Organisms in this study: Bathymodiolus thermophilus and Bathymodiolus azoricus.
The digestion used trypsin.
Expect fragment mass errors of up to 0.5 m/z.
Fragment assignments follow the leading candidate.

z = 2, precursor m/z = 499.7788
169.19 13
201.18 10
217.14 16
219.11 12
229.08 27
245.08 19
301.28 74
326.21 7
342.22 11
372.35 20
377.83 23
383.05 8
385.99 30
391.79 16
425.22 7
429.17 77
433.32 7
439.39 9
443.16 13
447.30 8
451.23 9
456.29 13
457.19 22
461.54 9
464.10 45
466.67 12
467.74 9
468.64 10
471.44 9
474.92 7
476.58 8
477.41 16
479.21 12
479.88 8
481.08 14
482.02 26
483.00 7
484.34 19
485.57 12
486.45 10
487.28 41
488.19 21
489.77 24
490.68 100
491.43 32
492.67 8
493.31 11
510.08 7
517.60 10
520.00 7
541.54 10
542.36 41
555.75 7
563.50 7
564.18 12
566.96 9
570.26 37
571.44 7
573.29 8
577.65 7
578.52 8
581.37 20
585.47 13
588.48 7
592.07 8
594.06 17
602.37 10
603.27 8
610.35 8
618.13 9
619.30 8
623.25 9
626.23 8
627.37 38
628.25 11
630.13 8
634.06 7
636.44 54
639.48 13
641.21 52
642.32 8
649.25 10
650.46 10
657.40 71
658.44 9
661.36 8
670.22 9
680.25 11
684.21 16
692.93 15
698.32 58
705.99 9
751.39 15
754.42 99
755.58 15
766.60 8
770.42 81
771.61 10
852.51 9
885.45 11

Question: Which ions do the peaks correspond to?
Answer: 490.68 is parent-H2O^2+ | 770.42 is y8 | 429.17 is y5 | 301.28 is y3 | 657.40 is y7 | 698.32 is b7 | 542.36 is y6 | 627.37 is b6 | 570.26 is b5 | 229.08 is b2 | 457.19 is b4 | 372.35 is y4 | 342.22 is b3 | 885.45 is y9 | 628.25 is b6 13C | 771.61 is y8 13C | 201.18 is a2 | 852.51 is b9 | 658.44 is y7 13C | 571.44 is b5 13C

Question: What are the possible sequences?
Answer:
#1 LDIDLGAPGK, 0.99

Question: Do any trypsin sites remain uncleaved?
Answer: Count: 0.

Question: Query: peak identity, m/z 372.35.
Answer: The identity of the m/z 372.35 peak is y4: the last 4 residues (APGK), charge 1+.